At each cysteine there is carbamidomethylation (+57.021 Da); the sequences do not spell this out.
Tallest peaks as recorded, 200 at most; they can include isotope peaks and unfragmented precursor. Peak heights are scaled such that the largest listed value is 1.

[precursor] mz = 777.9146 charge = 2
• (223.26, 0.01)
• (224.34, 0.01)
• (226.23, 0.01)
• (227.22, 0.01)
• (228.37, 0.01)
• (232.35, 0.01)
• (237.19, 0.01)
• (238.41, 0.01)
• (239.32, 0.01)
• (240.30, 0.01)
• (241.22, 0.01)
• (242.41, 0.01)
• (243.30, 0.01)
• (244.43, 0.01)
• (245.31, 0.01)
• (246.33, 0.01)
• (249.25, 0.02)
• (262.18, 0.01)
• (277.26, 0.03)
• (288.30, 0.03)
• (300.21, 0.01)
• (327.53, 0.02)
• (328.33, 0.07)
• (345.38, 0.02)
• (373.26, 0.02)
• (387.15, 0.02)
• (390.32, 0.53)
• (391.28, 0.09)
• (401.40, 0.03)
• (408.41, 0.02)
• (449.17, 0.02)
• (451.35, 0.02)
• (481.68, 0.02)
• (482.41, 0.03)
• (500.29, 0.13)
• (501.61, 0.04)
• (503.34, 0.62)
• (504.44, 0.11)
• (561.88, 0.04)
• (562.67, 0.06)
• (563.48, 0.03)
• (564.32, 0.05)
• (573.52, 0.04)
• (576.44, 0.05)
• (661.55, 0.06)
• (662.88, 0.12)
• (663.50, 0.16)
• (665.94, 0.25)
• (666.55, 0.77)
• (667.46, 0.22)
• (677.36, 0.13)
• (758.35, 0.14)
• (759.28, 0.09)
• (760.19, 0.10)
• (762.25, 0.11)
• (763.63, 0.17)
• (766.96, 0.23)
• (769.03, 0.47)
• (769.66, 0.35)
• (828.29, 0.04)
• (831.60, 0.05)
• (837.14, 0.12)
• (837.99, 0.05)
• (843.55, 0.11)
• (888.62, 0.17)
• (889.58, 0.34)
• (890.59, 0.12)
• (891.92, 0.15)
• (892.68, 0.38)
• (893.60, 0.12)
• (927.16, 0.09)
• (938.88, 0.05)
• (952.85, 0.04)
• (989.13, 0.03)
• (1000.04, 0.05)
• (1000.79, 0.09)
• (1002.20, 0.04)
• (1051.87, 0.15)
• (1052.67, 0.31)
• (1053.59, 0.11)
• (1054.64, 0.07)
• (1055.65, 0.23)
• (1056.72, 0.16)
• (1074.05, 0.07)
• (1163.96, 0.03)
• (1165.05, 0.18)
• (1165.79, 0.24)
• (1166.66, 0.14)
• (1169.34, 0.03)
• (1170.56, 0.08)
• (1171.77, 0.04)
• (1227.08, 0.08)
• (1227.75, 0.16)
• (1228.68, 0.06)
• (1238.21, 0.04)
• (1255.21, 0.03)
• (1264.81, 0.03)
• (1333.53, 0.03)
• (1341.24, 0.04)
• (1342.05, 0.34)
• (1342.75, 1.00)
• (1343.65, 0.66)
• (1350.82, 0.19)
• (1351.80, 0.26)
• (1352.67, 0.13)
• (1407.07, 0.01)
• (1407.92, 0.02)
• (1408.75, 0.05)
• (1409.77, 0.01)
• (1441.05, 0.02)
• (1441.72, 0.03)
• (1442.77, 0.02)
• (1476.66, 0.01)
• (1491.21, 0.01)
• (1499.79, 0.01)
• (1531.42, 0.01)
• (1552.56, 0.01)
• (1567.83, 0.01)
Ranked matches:
* IVDGDYILYLWGK (prob. 99%)
PTMs: none; Molecular formula: C76H111N15O20; Precursor error: +1.1 ppm; Share of listed intensity explained: 60%; Cleavages seen: 10 of 12; From protein: Phosphoglucosamine mutase (glmM, B1XP15); Observed mass: 1553.815 Da; Stretches of unproven order: G4-D5
Peak identities: 328.33 = b3, 373.26 = y3-NH3, 390.32 = y3, 391.28 = y3 isotope, 482.41 = b5-H2O, 500.29 = b5, 503.34 = y4, 504.44 = y4 isotope, 666.55 = y5, 667.46 = y5 isotope, 769.03 = precursor-H2O++, 889.58 = b8, 890.59 = b8 isotope, 892.68 = y7, 893.60 = y7 isotope, 1052.67 = b9, 1053.59 = b9 isotope, 1055.65 = y8, 1056.72 = y8 isotope, 1165.79 = b10, 1166.66 = b10 isotope, 1227.75 = y10, 1228.68 = y10 isotope, 1342.75 = y11, 1343.65 = y11 isotope, 1351.80 = b11, 1352.67 = b11 isotope, 1408.75 = b12, 1409.77 = b12 isotope, 1441.72 = y12, 1442.77 = y12 isotope

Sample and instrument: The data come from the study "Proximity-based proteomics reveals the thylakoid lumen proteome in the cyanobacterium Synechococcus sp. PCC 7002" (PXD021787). Organisms in this study: Synechococcus sp. and Picosynechococcus sp. PCC 7002. The sample: strain: PCC 7002; material: cells; medium: A+ medium, 37 °C, continuous light; treatment: biotin-phenol 2.5 mM 30 min then H2O2 10 mM 1 min (APEX2 labelling); extract: streptavidin enrichment of biotinylated proteins, on-bead trypsin digest. Protein cleavage by trypsin. The data come from Q Exactive HF-X. Fragment masses are of low resolution, good to about 0.5 m/z.